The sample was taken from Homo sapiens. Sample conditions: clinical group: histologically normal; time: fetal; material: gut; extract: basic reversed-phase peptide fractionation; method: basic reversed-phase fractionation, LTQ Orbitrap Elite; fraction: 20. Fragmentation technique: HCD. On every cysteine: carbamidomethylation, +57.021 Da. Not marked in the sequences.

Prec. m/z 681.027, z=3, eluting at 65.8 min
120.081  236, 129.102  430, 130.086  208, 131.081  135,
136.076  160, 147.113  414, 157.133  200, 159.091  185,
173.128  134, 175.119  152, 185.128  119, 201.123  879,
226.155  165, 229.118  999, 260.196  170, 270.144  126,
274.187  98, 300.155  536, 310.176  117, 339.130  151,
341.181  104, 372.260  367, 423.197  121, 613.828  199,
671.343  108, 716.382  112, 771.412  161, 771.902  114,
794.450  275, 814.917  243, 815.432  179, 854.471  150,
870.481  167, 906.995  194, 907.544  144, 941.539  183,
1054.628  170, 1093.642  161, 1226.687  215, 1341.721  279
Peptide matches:
1. VEALSSLDGDLAGRYYALK | 99%
Explained intensity: 52% | Cleavages seen: 8 of 18 | From protein: Creatine kinase B-type (CKB, P12277) | Measured neutral mass: 2040.059 Da
Annotation:
y(1)-H2O: 129.10
y(1)-NH3: 130.09
Y immonium: 136.08
y(1): 147.11
AL-CO internal: 157.13
AL internal: 185.13
a(2): 201.12
b(2): 229.12
y(2): 260.20
b(3): 300.16
y(11)^2+: 613.83
y(12)^2+: 671.34
y(15)^2+: 814.92
y(7): 870.48